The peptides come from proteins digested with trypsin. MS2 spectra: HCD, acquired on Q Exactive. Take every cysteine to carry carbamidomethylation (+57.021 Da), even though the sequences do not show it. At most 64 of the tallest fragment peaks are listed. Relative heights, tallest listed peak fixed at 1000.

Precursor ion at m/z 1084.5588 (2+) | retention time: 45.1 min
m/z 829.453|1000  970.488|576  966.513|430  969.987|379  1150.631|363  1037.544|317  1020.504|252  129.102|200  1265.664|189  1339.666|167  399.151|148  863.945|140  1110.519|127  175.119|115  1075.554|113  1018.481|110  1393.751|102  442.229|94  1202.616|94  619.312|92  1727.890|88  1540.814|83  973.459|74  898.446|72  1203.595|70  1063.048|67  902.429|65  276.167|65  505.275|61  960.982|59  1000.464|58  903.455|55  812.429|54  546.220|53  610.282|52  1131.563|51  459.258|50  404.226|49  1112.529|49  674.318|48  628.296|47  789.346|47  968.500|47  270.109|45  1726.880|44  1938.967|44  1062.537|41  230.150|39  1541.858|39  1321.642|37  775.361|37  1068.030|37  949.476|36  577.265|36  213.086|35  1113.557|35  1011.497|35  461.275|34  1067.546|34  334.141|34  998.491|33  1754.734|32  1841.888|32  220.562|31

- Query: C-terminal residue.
  Arginine (R)

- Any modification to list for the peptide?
  No modification to report.

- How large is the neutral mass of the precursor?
  2167.103 Da; that is (m/z − 1.00728) times 2.

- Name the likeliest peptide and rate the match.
  KTPDGEFKDIAHPINTQTR
Conf.: secure, 99%

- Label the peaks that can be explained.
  {"829.453": "y7", "970.488": "y17++ iso1", "966.513": "y8", "969.987": "y17++", "1150.631": "y10", "1037.544": "y9", "1020.504": "y18++", "1265.664": "y11", "1339.666": "b12", "399.151": "PDGE internal", "863.945": "y15++", "175.119": "y1", "1075.554": "prec-H2O++", "1018.481": "b9", "1393.751": "y12", "442.229": "b4", "1202.616": "b11", "619.312": "y5", "1727.890": "y15 iso1", "1540.814": "y13", "276.167": "y2", "505.275": "y4", "960.982": "y17-H2O++", "1000.464": "b9-H2O", "903.455": "b8", "812.429": "y7-NH3", "546.220": "PDGEF internal", "610.282": "b6-H2O", "1131.563": "b10", "404.226": "y3", "674.318": "PDGEFK internal", "628.296": "b6", "270.109": "PDG internal", "1726.880": "y15", "1938.967": "y17", "230.150": "b2", "1321.642": "b12-H2O", "775.361": "b7", "949.476": "y8-NH3", "213.086": "PD internal", "1113.557": "b10-H2O", "1011.497": "y18-H2O++", "334.141": "GEF internal", "1841.888": "y16"}

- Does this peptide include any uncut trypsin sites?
  2 altogether: after K1 and K8.